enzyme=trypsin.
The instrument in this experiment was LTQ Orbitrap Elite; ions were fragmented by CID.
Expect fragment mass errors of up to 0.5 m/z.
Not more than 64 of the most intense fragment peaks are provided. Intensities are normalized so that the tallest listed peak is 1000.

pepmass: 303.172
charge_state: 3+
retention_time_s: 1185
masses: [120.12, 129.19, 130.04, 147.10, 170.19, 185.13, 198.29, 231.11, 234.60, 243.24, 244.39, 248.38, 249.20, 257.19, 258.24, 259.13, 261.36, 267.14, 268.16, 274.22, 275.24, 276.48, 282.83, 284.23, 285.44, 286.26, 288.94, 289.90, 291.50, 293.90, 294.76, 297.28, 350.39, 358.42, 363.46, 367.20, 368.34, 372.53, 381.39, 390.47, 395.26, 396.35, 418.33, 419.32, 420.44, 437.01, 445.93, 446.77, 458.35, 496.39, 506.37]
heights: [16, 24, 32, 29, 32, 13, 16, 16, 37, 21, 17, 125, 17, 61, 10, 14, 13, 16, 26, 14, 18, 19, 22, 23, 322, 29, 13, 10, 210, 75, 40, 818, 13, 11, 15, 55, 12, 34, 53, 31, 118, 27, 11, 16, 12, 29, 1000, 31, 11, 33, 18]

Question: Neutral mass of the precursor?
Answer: M = (m/z − 1.00728) × 3 = 906.494 Da.

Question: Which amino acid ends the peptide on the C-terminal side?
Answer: Residue: lysine (K).

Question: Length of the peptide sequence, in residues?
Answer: The peptide has 7 residues.

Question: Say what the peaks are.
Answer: 129.19 y1-H2O; 147.10 y1; 248.38 y2 or b4-H2O^2+; 285.44 b2; 297.28 parent-H2O^3+; 390.47 y6^2+; 395.26 y3; 396.35 y3 isotope

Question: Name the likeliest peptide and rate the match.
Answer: QRVEFTK
ID confidence: secure, 99%
Other possibilities: none close